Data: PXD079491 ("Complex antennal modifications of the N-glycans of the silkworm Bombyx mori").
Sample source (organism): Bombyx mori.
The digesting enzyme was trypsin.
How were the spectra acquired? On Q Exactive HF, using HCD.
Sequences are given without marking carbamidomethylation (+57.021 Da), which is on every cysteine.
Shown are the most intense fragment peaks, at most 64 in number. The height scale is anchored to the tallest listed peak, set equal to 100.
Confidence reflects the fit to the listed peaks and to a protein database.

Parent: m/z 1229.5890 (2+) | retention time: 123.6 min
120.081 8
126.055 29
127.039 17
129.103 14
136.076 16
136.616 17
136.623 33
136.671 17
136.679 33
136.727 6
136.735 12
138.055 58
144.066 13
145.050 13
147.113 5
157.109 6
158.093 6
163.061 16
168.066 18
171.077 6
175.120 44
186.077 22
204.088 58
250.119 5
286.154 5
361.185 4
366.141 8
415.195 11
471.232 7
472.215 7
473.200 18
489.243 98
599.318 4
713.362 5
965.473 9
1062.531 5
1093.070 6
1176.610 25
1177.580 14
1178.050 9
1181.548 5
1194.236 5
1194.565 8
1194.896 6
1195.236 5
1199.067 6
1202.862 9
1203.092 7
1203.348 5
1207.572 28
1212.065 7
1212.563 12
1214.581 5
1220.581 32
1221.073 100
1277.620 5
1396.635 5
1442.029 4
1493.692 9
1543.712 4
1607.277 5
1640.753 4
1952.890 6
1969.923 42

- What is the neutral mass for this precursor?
  2457.163 Da, from (m/z − 1.00728) × 2.

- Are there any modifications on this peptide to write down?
  The answer is no.

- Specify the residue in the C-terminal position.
  R (arginine).

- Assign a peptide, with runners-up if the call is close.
  - REEALNTTFSQSEFTLDQGER - 99%

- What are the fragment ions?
  - immonium F, 120.081
- y1-H2O, 157.109
- y1-NH3, 158.093
- y1, 175.120
- b2, 286.154
- y3, 361.185
- b3, 415.195
- y4-H2O, 471.232
- y4-NH3, 472.215
- y4, 489.243
- b5, 599.318
- b6, 713.362
- y8, 965.473
- b9, 1062.531
- y10, 1181.548
- prec-H2O^2, 1220.581
- prec-NH3^2, 1221.073
- b11, 1277.620
- y12, 1396.635
- b13, 1493.692
- y13, 1543.712
- b14, 1640.753
- b17-NH3, 1952.890
- b17, 1969.923

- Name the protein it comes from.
  Microtubule-actin cross-linking factor 1 (A0A8R2R6I4), residues 821 to 841; it is shared, with other genes numbering 25.

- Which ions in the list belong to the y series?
  y1, y3, y4, y8, y10, y12 and y13.